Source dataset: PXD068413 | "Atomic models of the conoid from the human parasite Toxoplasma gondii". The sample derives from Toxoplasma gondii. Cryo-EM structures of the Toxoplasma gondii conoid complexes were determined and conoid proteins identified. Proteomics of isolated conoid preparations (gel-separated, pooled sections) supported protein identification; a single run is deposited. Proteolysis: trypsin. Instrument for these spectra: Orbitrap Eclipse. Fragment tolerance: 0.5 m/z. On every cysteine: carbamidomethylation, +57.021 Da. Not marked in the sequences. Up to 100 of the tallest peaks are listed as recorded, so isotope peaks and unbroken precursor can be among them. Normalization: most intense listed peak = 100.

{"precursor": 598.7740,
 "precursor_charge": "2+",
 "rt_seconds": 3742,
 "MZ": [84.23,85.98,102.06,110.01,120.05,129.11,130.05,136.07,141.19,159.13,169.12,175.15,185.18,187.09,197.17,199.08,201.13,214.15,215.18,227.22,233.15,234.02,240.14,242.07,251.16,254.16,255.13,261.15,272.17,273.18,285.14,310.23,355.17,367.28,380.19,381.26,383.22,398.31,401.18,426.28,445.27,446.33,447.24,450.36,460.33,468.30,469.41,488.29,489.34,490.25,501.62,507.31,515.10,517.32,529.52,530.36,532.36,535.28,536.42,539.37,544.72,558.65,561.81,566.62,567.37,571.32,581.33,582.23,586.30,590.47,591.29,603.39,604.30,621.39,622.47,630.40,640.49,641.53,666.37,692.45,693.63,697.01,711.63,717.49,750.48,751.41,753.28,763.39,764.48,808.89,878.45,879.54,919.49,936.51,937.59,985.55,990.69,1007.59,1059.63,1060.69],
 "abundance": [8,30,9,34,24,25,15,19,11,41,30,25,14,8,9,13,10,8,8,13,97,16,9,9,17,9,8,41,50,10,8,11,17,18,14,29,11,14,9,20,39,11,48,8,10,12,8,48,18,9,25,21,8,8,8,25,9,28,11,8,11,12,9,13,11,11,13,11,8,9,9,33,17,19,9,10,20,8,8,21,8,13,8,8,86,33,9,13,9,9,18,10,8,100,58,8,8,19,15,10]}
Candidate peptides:
- M[+15.9949]LWFDSEPR: 99%
PTMs: oxidation on M1; Molecular formula: C54H77N13O16S; Calculated monoisotopic mass: 1195.5332 Da; Precursor mass error: +0.2 ppm; Share of listed intensity explained: 42%; Cleavages seen: 7 of 8; Precursor neutral mass: 1195.533 Da; Order not shown by the fragments: M1-L2
Interpreted peaks:
  175.15 y1 +R
  272.17 y2 +P
  401.18 y3 +E
  488.29 y4 +S
  603.39 y5 +D
  750.48 y6 +F
  936.51 y7 +W
  261.15 b2 +M[+15.9949]L
  447.24 b3 +W
  254.16 y2-H2O
  383.22 y3-H2O
  586.30 y5-NH3
  919.49 y7-NH3
  233.15 a2
  85.98 imm(L/I)
  159.13 imm(W)
  489.34 y4 iso1
  604.30 y5 iso1
  751.41 y6 iso1
  937.59 y7 iso1